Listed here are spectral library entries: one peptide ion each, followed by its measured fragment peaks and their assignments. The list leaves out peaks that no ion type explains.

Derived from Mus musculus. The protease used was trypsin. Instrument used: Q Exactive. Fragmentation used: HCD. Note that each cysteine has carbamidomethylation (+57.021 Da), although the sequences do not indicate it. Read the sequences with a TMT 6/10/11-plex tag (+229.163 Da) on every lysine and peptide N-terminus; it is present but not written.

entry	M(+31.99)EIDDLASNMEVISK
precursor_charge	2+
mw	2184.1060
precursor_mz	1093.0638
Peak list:
104.054 -- 0.01 "imm(M)"
201.124 -- 0.04 "int. IS"
202.083 -- 0.04 "int. SN"
229.119 -- 0.02 "int. ID"
230.171 -- 1.00 "cleaved tag"
246.091 -- 0.01 "int. NM"
261.090 -- 0.03 "int. ME"
360.160 -- 0.02 "int. MEV"
365.206 -- 0.11 "a1"
375.133 -- 0.01 "int. NME"
376.276 -- 0.37 "y1"
393.201 -- 0.31 "b1"
404.161 -- 0.01 "int. ASNM"
445.297 -- 0.02 "y2-H2O"
462.166 -- 0.02 "int. SNME"
463.308 -- 0.72 "y2"
494.249 -- 0.27 "a2"
522.244 -- 0.46 "b2"
576.393 -- 0.36 "y3"
607.332 -- 0.09 "a3"
635.327 -- 0.14 "b3"
652.356 -- 0.01 "y10-NH3++"
675.461 -- 0.18 "y4"
750.355 -- 0.38 "b4"
786.492 -- 0.01 "y5-H2O"
804.504 -- 0.06 "y5"
865.382 -- 0.88 "b5"
935.545 -- 0.05 "y6"
978.466 -- 0.25 "b6"
1049.495 -- 0.10 "b7"
1084.557 -- 0.04 "precursor-NH3++"
1118.520 -- 0.03 "b8-H2O"
1207.655 -- 0.05 "y9"
1222.579 -- 0.01 "a9"
1232.567 -- 0.01 "b9-H2O"
1250.576 -- 0.05 "b9"
1320.737 -- 0.05 "y10"
1321.740 -- 0.07 "y10 isotope"
1381.621 -- 0.01 "b10"
1382.613 -- 0.01 "b10 isotope"
1435.770 -- 0.03 "y11"
1436.762 -- 0.04 "y11 isotope"
1510.652 -- 0.05 "b11"
Probability: 90%

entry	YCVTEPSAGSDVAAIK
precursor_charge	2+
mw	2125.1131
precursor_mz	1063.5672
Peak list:
136.076 -- 0.06 "imm(Y)"
230.171 -- 1.00 "cleaved tag"
232.111 -- 0.02 "int. CV-CO"
260.108 -- 0.03 "int. CV"
331.126 -- 0.01 "int. AGSD"
343.144 -- 0.02 "int. CVT-H2O"
361.153 -- 0.01 "int. CVT"
365.239 -- 0.15 "a1"
376.276 -- 0.62 "y1"
393.234 -- 0.33 "b1"
489.361 -- 0.27 "y2"
515.211 -- 0.08 "int. PSAGSD"
525.271 -- 0.18 "a2"
553.265 -- 0.51 "b2"
560.398 -- 0.22 "y3"
624.339 -- 0.21 "a3"
631.434 -- 0.14 "y4"
652.333 -- 0.22 "b3"
725.386 -- 0.05 "a4"
730.503 -- 0.20 "y5"
735.371 -- 0.09 "b4-H2O"
753.380 -- 0.20 "b4"
845.531 -- 0.04 "y6"
854.430 -- 0.12 "a5"
864.414 -- 0.11 "b5-H2O"
882.424 -- 0.45 "b5"
932.562 -- 0.02 "y7"
989.581 -- 0.06 "y8"
1066.509 -- 0.02 "b7"
1067.512 -- 0.02 "b7 isotope"
1147.653 -- 0.01 "y10"
1148.663 -- 0.01 "y10 isotope"
1244.707 -- 0.18 "y11"
1355.742 -- 0.01 "y12-H2O"
1373.746 -- 0.01 "y12"
1396.625 -- 0.05 "b11"
1397.627 -- 0.07 "b11 isotope"
Probability: 99%

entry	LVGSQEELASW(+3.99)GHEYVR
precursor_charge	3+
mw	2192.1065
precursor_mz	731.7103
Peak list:
101.071 -- 0.16 "imm(Q)"
102.055 -- 0.60 "imm(E)"
110.072 -- 0.51 "imm(H)"
136.076 -- 0.14 "imm(Y)"
157.133 -- 0.06 "int. LA-CO"
158.092 -- 0.12 "y1-NH3"
159.076 -- 0.05 "int. AS"
167.093 -- 0.07 "int. GH-CO"
175.119 -- 0.61 "y1"
185.129 -- 0.05 "int. LA"
195.088 -- 0.17 "int. GH"
198.088 -- 0.10 "int. SQ-H2O"
216.098 -- 0.07 "int. SQ"
230.170 -- 1.00 "cleaved tag"
231.098 -- 0.05 "int. EE-CO"
240.098 -- 0.05 "int. QE-H2O"
241.082 -- 0.58 "int. EE-H2O"
249.098 -- 0.05 "int. HE-H2O"
257.161 -- 0.08 "y2-NH3"
258.109 -- 0.16 "int. QE"
259.092 -- 0.24 "int. EE"
267.109 -- 0.07 "int. HE"
274.187 -- 0.10 "y2"
315.259 -- 0.17 "a1"
324.131 -- 0.10 "int. GHE"
343.254 -- 0.61 "b1"
352.180 -- 0.13 "y5++"
414.328 -- 0.06 "a2"
437.250 -- 0.54 "y3"
442.323 -- 0.66 "b2"
487.194 -- 0.06 "int. GHEY"
499.344 -- 0.70 "b3"
545.756 -- 0.06 "y9-H2O++"
548.284 -- 0.06 "y4-H2O"
558.381 -- 0.18 "a4"
566.292 -- 0.38 "y4"
568.365 -- 0.38 "b4-H2O"
586.375 -- 0.62 "b4"
686.441 -- 0.14 "a5"
696.423 -- 0.15 "b5-H2O"
703.352 -- 0.23 "y5"
714.435 -- 0.83 "b5"
760.374 -- 0.57 "y6"
815.486 -- 0.09 "a6"
843.476 -- 0.73 "b6"
932.438 -- 0.05 "y7-H2O"
933.421 -- 0.20 "y7-NH3"
944.524 -- 0.15 "a7"
950.447 -- 0.20 "y7"
954.508 -- 0.05 "b7-H2O"
955.497 -- 0.06 "b7-NH3"
972.519 -- 0.95 "b7"
1019.462 -- 0.10 "y8-H2O"
1037.480 -- 0.46 "y8"
1085.599 -- 0.07 "b8"
1090.501 -- 0.09 "y9-H2O"
1108.516 -- 0.32 "y9"
1221.605 -- 0.09 "y10"
Probability: 90%

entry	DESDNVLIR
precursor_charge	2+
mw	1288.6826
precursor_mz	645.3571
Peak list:
112.087 -- 0.07 "imm(R-NH3)"
157.109 -- 0.06 "y1-H2O"
158.093 -- 0.33 "y1-NH3"
175.119 -- 1.00 "y1"
230.170 -- 0.10 "cleaved tag"
271.177 -- 0.19 "y2-NH3"
288.203 -- 0.07 "y2"
345.198 -- 0.05 "b1"
384.262 -- 0.01 "y3-NH3"
474.241 -- 0.04 "b2"
561.273 -- 0.01 "b3"
614.398 -- 0.10 "y5"
676.299 -- 0.07 "b4"
790.343 -- 0.12 "b5"
816.456 -- 0.01 "y7"
861.420 -- 0.02 "a6"
889.411 -- 0.05 "b6"
945.498 -- 0.03 "y8"
1002.497 -- 0.03 "b7"
Probability: 90%

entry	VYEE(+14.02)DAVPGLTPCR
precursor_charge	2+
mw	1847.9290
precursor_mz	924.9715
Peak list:
112.087 -- 0.03 "imm(R-NH3)"
133.043 -- 0.02 "imm(C(cam))"
136.076 -- 0.03 "imm(Y)"
155.082 -- 0.07 "int. PG"
157.109 -- 0.01 "y1-H2O"
158.093 -- 0.03 "y1-NH3"
175.119 -- 0.11 "y1"
230.096 -- 0.05 "int. PC-CO"
230.170 -- 1.00 "cleaved tag"
258.091 -- 0.12 "int. PC"
265.119 -- 0.01 "int. YE-CO"
268.166 -- 0.05 "int. AVP"
293.113 -- 0.01 "int. YE"
301.244 -- 0.38 "a1"
318.123 -- 0.05 "y2-NH3"
329.239 -- 0.45 "b1"
330.130 -- 0.01 "int. E(+14.02)DA"
335.150 -- 0.01 "y2"
369.213 -- 0.03 "int. PGLT"
415.176 -- 0.19 "y3-NH3"
432.203 -- 0.12 "y3"
464.307 -- 0.05 "a2"
492.303 -- 0.14 "b2"
516.224 -- 0.02 "y4-NH3"
533.251 -- 0.04 "y4"
593.351 -- 0.06 "a3"
621.345 -- 0.18 "b3"
703.353 -- 0.01 "y6"
736.410 -- 0.01 "a4"
764.402 -- 0.05 "b4"
783.381 -- 0.04 "y7-NH3"
800.408 -- 0.24 "y7"
879.430 -- 0.41 "b5"
899.478 -- 0.04 "y8"
915.968 -- 0.02 "precursor-H2O++"
922.472 -- 0.02 "a6"
950.467 -- 0.25 "b6"
970.515 -- 0.29 "y9"
1021.539 -- 0.04 "a7"
1049.537 -- 0.12 "b7"
1068.521 -- 0.01 "y10-NH3"
1085.545 -- 0.03 "y10"
1086.542 -- 0.03 "y10 isotope"
1228.598 -- 0.04 "y11"
1357.639 -- 0.03 "y12"
1520.704 -- 0.07 "y13"
Probability: 90%